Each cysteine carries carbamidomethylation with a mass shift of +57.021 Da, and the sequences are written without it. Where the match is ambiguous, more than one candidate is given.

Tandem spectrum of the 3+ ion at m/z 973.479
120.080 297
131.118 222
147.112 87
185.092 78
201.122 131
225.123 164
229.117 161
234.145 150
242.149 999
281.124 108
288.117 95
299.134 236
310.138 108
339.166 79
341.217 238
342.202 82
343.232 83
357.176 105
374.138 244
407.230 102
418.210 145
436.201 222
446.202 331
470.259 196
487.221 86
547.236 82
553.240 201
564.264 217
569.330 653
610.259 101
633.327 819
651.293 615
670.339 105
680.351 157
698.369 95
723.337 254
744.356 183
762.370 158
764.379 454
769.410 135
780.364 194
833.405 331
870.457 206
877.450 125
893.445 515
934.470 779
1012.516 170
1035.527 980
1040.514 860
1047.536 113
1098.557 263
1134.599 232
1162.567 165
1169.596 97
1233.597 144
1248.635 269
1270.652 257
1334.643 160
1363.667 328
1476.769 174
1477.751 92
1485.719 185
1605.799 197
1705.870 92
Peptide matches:
1. GETHQGIGLFPSNFVTADLTAEPEM[Oxidation]IK	0.99
Chemical formula: C129H200N32O43S; Matched intensity: 54%; Backbone bonds with an ion: 18 of 26; Residues whose order the peaks leave open: G1-T3, H4-Q5, P11-F14, P23-E24, M25-I26
Identified fragments: 147.112 -> y(1) | 407.230 -> y(3) | 633.327 -> y(5) | 762.370 -> y(6) | 833.405 -> y(7) | 934.470 -> y(8) | 1047.536 -> y(9) | 1162.567 -> y(10) | 1233.597 -> y(11) | 1334.643 -> y(12) | 1098.557 -> y(20)++ | 288.117 -> b(3) | 553.240 -> b(5) | 610.259 -> b(6) | 723.337 -> b(7) | 780.364 -> b(8) | 893.445 -> b(9) | 1040.514 -> b(10) | 1485.719 -> b(14) | 343.232 -> y(3)-CH4SO | 569.330 -> y(5)-CH4SO | 744.356 -> y(6)-H2O | 769.410 -> y(7)-CH4SO | 870.457 -> y(8)-CH4SO | 1169.596 -> y(11)-CH4SO | 1270.652 -> y(12)-CH4SO | 1012.516 -> a(10) | 281.124 -> PSN-H2O internal | 299.134 -> PSN internal | 374.138 -> PEM[Oxidation] internal | 446.202 -> FPSN internal | 487.221 -> PEM[Oxidation]I internal | 120.080 -> immonium F
Apparently also in the isolation window: LQVELDNVTGLLSQSDSK (2+, m/z 973.51): 234.145 -> y(2) | 242.149 -> b(2) | 341.217 -> b(3) | 436.201 -> y(4) | 470.259 -> b(4) | 564.264 -> y(5) | 651.293 -> y(6) | 698.369 -> b(6) | 764.379 -> y(7) | 1035.527 -> y(10) | 1134.599 -> y(11) | 1248.635 -> y(12) | 1363.667 -> y(13) | 1605.799 -> y(15)

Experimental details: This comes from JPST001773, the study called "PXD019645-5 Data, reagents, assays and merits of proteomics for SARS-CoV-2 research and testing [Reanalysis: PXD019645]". The digesting enzyme was trypsin. What were the spectra measured on? Orbitrap Fusion Lumos.